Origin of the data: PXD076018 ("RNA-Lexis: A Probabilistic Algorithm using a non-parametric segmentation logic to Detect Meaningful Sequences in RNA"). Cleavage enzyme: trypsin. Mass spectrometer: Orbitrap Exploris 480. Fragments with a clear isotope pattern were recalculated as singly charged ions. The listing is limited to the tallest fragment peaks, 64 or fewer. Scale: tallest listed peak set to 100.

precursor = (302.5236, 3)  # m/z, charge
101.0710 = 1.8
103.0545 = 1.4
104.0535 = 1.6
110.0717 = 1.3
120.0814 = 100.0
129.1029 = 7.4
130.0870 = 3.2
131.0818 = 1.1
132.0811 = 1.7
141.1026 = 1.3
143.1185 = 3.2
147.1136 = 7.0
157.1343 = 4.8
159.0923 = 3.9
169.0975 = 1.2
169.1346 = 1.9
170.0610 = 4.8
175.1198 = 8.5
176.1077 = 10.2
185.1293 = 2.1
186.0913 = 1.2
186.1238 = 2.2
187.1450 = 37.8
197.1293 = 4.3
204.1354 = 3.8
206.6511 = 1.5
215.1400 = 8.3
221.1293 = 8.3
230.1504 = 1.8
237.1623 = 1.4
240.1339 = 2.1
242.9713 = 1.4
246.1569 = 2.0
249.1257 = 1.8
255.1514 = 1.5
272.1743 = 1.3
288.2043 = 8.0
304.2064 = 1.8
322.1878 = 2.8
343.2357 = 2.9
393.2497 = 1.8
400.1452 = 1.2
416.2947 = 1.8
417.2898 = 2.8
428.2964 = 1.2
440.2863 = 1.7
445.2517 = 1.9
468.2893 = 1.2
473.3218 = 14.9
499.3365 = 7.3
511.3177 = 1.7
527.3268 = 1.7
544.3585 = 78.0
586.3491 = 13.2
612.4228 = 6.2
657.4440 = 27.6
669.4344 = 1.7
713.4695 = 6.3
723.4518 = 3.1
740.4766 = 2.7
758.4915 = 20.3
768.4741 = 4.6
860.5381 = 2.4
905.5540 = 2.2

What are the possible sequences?
FTLAK(cam)IR
Chance of being right: 90%

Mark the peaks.
120.0814 imm(F)
157.1343 internal LA-28
175.1198 y1
185.1293 internal LA
187.1450 internal TL-28
197.1293 internal TL-18
215.1400 internal TL
221.1293 a2
237.1623 y3^2
249.1257 b2
288.2043 y2
473.3218 y3
527.3268 y4-17
544.3585 y4
657.4440 y5
740.4766 y6-18
758.4915 y6

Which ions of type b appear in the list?
b2.

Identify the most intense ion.
m/z 120.0814 represents imm(F), namely the immonium ion of phenylalanine.

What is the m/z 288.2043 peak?
m/z 288.2043 is due to y2, that is, the last 2 residues (IR), charge 1+.

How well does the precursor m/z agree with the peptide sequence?
Computed m/z 302.5238, giving -0.5 ppm error.